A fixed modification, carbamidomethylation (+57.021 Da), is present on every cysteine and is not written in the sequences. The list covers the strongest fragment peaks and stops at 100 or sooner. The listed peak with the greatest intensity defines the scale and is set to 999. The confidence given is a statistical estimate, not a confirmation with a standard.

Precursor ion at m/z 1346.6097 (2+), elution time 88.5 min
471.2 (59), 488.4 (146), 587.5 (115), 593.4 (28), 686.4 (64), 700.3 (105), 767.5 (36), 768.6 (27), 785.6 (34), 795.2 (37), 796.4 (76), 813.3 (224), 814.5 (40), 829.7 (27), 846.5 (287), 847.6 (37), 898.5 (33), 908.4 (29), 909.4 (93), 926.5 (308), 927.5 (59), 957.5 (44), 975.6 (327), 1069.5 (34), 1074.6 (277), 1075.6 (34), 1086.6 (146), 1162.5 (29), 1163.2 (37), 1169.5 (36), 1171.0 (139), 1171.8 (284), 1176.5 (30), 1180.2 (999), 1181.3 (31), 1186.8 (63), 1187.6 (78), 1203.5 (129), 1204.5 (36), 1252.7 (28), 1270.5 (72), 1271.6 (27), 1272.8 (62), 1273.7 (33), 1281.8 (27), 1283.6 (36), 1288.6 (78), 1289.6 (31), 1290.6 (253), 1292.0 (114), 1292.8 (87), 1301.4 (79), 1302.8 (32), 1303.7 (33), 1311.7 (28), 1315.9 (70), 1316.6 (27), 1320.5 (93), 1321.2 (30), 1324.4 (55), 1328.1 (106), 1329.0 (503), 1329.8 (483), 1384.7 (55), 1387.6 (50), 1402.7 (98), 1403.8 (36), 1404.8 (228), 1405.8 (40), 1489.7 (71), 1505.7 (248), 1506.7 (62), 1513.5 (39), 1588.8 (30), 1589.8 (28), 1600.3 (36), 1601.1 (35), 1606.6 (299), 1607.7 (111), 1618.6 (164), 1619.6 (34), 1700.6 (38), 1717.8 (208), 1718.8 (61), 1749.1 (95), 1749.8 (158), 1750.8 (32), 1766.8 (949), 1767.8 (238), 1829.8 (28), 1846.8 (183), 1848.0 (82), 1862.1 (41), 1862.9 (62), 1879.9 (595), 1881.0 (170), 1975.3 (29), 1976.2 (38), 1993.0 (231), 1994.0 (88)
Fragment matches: 488.4 is y4+, 587.5 is y5+ +V, 686.4 is y6+ +V, 846.5 is y7+ +C, 975.6 is y8+ +E, 1074.6 is y9+ +V, 1203.5 is y10+ +E, 1290.6 is y11+ +S, 1404.8 is y12+ +N, 1505.7 is y13+ +T, 1606.6 is y14+ +T, 1766.8 is y15+ +C, 1879.9 is y16+ +I, 1993.0 is y17+ +I, 1180.2 is y20++ +HND, 700.3 is b5+, 813.3 is b6+ +I, 926.5 is b7+ +I, 1086.6 is b8+ +C, 1187.6 is b9+ +T, 1288.6 is b10+ +T, 1402.7 is b11+ +N, 1489.7 is b12+ +S, 1618.6 is b13+ +E, 1717.8 is b14+ +V, 1846.8 is b15+ +E, 957.5 is y8-H2O+, 1387.6 is y12-NH3+, 1588.8 is y14-H2O+, 1749.8 is y15-NH3+, 1862.9 is y16-NH3+, 796.4 is b6-NH3+, 908.4 is b7-H2O+, 909.4 is b7-NH3+, 1069.5 is b8-NH3+, 1169.5 is b9-H2O+, 1270.5 is b10-H2O+, 1384.7 is b11-H2O+, 1829.8 is b15-NH3+, 898.5 is a7+, 814.5 is b6+ 13C, 847.6 is y7+ 13C, 927.5 is b7+ 13C, 1075.6 is y9+ 13C, 1204.5 is y10+ 13C, 1289.6 is b10+ 13C, 1403.8 is b11+ 13C, 1405.8 is y12+ 13C, 1506.7 is y13+ 13C, 1607.7 is y14+ 13C, 1619.6 is b13+ 13C, 1718.8 is b14+ 13C, 1750.8 is y15-NH3+ 13C, 1767.8 is y15+ 13C, 1848.0 is b15+ 13C, 1881.0 is y16+ 13C, 1994.0 is y17+ 13C
Likeliest peptide: FWHNDIICTTNSEVECVVNAQR (confidence 99%)
Mods: only the fixed ones; Formula: C114H174N34O38S2; Observed mass: 2691.205 Da; Residues whose order the peaks leave open: F1-W2, H3-D5, N19-R22

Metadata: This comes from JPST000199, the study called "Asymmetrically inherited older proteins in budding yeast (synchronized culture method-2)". This one is from Saccharomyces cerevisiae. The peptides come from proteins digested with trypsin. Acquisition instrument: LTQ Orbitrap. The fragment scans are low resolution (about ±0.5 m/z).